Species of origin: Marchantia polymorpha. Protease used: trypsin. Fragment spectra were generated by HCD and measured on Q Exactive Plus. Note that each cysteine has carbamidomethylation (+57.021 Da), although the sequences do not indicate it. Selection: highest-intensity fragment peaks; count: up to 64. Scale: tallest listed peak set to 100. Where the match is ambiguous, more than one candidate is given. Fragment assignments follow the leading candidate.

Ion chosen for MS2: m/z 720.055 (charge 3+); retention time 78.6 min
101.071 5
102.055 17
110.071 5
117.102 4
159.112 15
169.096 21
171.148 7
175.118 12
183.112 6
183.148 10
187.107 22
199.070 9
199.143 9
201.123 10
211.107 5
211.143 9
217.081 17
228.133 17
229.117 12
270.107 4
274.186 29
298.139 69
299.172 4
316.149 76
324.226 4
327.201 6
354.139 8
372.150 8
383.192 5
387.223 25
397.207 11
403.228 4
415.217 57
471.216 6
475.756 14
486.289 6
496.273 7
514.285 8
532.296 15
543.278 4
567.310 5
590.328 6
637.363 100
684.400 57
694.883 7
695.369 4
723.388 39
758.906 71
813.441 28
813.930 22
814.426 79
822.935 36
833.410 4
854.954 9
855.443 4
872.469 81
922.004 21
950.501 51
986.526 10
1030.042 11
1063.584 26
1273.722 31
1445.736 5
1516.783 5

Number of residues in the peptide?
20 residues.

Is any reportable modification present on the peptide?
No modifications to list.

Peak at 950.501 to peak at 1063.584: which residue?
Gap 113.083: leucine or isoleucine (L/I), residue mass 113.084.

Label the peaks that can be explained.
y1: 175.12
y2: 274.19
y3: 403.23
y6: 684.40
y7: 813.44
y8: 950.50
y8²⁺: 475.76
y9: 1063.58
y9²⁺: 532.30
y11: 1273.72
y11²⁺: 637.36
y12²⁺: 694.88
y13²⁺: 723.39
y14²⁺: 758.91
y15²⁺: 822.94
y16²⁺: 872.47
y17²⁺: 922.00
y18²⁺: 986.53
y19²⁺: 1030.04
b2: 187.11
b3: 316.15
b4: 415.22
b5: 514.29
y15-H2O²⁺: 813.93
y15-NH3²⁺: 814.43
b2-H2O: 169.10
b3-H2O: 298.14
b4-H2O: 397.21
b5-H2O: 496.27
b7-H2O: 695.37
a2: 159.11
a4: 387.22
a5: 486.29
int VV-CO: 171.15
int PI-CO: 183.15
int SE-H2O: 199.07
int VV: 199.14
int EV-CO: 201.12
int EV-H2O: 211.11
int PI: 211.14
int SE: 217.08
int VQ: 228.13
int EV: 229.12
int GDP: 270.11
int VQA: 299.17
int PIL: 324.23
int VVQ: 327.20
int QAGD: 372.15
int GDPI: 383.19
int PILHE: 590.33
immonium Q: 101.07
immonium E: 102.06
immonium H: 110.07

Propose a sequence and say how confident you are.
VSEVVQAGDPILHEPALEVR
Confidence: confident